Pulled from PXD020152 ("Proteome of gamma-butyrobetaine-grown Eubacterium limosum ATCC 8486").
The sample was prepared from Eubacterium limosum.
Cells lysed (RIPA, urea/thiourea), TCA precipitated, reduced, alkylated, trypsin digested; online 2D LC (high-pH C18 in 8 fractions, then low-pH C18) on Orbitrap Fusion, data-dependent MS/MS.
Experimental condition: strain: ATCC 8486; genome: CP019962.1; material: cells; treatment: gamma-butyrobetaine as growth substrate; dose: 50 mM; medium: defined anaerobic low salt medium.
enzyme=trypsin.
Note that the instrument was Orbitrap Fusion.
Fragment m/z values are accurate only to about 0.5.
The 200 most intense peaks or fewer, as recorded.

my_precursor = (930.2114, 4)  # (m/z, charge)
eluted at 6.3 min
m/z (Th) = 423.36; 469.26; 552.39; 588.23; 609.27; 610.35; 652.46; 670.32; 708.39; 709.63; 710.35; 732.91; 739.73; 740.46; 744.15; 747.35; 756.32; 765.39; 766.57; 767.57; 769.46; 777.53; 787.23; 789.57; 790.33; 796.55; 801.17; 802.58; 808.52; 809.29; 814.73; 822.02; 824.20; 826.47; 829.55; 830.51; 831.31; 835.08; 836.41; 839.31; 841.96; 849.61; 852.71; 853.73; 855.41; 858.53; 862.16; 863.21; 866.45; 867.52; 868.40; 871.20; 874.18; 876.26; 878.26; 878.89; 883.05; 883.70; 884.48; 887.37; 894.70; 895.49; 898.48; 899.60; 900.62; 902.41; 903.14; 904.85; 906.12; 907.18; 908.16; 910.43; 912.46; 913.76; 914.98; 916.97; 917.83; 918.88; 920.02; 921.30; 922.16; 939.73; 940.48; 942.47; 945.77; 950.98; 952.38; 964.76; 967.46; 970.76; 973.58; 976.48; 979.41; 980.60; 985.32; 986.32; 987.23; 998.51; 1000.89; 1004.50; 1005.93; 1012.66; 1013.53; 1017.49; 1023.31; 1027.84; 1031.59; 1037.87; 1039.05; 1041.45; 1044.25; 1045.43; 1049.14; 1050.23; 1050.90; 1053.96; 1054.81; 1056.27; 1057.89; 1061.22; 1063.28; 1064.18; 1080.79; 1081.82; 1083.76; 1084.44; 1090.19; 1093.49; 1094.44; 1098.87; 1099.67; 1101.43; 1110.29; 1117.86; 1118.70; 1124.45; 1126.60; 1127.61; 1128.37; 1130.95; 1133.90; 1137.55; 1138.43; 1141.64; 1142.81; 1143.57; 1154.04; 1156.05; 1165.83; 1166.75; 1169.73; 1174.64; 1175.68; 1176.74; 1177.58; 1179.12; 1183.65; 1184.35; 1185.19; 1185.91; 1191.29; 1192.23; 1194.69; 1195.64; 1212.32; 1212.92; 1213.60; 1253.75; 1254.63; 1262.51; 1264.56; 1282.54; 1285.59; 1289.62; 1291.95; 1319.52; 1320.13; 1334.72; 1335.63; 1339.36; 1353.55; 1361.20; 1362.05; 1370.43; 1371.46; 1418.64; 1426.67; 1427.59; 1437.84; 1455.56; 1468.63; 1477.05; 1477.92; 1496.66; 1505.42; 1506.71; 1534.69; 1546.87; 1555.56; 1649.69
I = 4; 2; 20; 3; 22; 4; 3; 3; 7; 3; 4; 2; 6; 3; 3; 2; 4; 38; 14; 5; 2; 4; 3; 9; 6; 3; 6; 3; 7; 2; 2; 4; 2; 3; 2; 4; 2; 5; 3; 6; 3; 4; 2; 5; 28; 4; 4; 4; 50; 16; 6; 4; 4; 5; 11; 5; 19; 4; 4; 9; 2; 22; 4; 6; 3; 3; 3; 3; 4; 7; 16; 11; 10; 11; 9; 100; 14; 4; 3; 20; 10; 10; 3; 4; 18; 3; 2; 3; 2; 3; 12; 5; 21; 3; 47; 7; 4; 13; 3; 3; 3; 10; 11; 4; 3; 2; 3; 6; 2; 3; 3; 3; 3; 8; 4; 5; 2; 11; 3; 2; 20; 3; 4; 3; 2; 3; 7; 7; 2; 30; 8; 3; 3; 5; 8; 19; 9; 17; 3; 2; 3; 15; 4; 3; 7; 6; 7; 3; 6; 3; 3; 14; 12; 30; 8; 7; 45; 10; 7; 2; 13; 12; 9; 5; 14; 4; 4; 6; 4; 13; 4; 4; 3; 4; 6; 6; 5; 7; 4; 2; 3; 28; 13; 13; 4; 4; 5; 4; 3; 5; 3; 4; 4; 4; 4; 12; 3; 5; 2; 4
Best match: ATTGPEIWEDTDGKVDYFVAGIGTGGTITGVGEYLK
How sure: 99%
Elemental formula: C167H253N39O57
Calculated monoisotopic mass: 3716.8098 Da
Matched intensity: 31%
Bonds covered: 15 of 35
Residues whose order the peaks leave open: A1-I7, W8-E9, D10-F18, G21-I22, G26-T27, E33-K36
Ion assignments:
552.39 y4
609.27 y5
610.35 y5 13C
670.32 b7
708.39 y6
765.39 y7
766.57 y7 13C
866.45 y8
867.52 y8 13C
979.41 y9
980.60 y9 13C
985.32 b9
986.32 b9 13C
1013.53 b18^2
1063.28 b19^2
1098.87 b20^2
1137.55 y11
1138.43 y11 13C
1174.64 b22-18^2
1183.65 b22^2
1194.69 y12
1195.64 y12 13C
1212.32 b23^2
1262.51 b24^2
1361.20 b27-18^2
1370.43 b27^2